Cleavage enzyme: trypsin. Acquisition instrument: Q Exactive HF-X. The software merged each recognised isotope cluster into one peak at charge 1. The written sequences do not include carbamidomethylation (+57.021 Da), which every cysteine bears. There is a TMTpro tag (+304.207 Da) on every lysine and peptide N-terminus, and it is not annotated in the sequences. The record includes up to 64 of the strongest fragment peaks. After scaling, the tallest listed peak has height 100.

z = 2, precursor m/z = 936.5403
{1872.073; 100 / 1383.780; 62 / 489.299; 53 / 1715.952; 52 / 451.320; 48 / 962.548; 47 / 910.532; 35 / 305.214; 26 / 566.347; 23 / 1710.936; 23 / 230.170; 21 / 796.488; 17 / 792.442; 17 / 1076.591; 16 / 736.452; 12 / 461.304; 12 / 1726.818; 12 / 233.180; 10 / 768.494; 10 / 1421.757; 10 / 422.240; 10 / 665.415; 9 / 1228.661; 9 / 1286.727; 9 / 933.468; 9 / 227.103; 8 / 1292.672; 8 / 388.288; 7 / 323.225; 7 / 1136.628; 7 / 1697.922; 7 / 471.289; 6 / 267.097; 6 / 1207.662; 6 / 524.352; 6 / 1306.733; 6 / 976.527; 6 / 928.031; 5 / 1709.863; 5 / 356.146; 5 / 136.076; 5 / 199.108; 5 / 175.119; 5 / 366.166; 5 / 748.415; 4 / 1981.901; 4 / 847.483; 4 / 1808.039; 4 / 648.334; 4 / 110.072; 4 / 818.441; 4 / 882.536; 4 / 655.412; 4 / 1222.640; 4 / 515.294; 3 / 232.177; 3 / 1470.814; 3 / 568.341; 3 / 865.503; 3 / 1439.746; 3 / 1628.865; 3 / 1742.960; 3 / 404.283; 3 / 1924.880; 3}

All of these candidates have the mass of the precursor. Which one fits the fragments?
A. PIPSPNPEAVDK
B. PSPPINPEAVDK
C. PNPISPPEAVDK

B

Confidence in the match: almost certain, 99%
Interpreted peaks:
ion	m/z
precursor	1872.073
y10	1383.780
b2	489.299
y1	451.320
y6	962.548
b6	910.532
cleaved tag	305.214
y2	566.347
b5	796.488
y7	1076.591
y4	736.452
a2	461.304
a5	768.494
b11	1421.757
internal PPIN	422.240
y3	665.415
y9	1286.727
internal PE	227.103
b8	1136.628
b2-H2O	471.289
b9	1207.662
b10	1306.733
precursor-NH3²⁺	928.031
internal PE-CO	199.108
y5-H2O	847.483
internal PPINPE	648.334
a6	882.536
y11	1470.814
b3-H2O	568.341
y5	865.503